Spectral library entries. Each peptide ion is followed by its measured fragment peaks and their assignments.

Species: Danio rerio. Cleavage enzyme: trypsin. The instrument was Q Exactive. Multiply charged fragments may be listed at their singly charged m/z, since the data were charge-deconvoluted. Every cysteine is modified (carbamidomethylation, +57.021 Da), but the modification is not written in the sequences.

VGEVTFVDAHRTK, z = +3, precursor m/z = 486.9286
102.055: 816 imm. E
102.128: 524
110.072: 405 imm. H
120.081: 316 imm. F
124.039: 157
129.102: 721 a2
130.086: 488 y1-17
136.076: 148
141.066: 682
147.113: 823 y1
157.097: 325 b2
159.076: 999 int(GE-28)
173.128: 163 int(VT-28)
175.119: 139
183.112: 156 int(VT-18)
187.071: 848 int(GE)
195.076: 165
201.124: 382 int(VT)
207.113: 199
213.033: 186
213.085: 159
214.119: 119
231.096: 196
241.082: 152
249.124: 158 int(TF)
260.197: 560
272.185: 770
286.139: 300 b3
342.203: 119
413.732: 132 y7^2+
498.243: 135
541.312: 125 y4
612.356: 186 y5
640.371: 175
680.357: 444 y12^2+
728.385: 147
826.443: 414 y7
973.527: 879 y8
1074.563: 515 y9
1173.633: 235 y10
How sure: secure